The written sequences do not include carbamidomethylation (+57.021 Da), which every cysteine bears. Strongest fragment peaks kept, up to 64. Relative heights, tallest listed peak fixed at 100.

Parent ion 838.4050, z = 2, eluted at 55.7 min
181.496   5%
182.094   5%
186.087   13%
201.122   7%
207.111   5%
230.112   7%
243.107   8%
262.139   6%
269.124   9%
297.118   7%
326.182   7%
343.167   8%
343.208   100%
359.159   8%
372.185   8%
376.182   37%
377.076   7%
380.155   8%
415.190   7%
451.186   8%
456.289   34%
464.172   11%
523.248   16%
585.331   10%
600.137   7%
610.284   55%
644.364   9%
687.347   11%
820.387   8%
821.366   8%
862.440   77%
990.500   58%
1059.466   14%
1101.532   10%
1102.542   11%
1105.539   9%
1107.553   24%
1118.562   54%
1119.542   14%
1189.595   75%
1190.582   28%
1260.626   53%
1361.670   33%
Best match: GQGATAAQQGGYEIPAR isolated at M+1, 90%
Elemental formula: C70H111N23O25
Calculated monoisotopic mass: 1673.8121 Da
Intensity explained: 64%
From protein: Kinesin light chain 4 (KLC4, Q9NSK0)
Residues: 194-210
Annotation:
186.087	b2
230.112	internal-GAT
243.107	b3
297.118	b4-NH3
326.182	y3-NH3
343.208	y3
372.185	internal-TAAQ
415.190	b5
456.289	y4
585.331	y5
862.440	y8
990.500	y9
1101.532	y10-NH3
1102.542	y10-NH3 M+1
1118.562	y10
1189.595	y11
1260.626	y12
1361.670	y13

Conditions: In terms of species, the sample is from Homo sapiens. The sample: run type: fraction series; material: cell lysate tryptic digest; method: 2D SCX-RP UHPLC-MS/MS, long gradients; fraction: SCX 10 mM salt step. Peptides were generated by digestion with trypsin. Fragmentation method: HCD.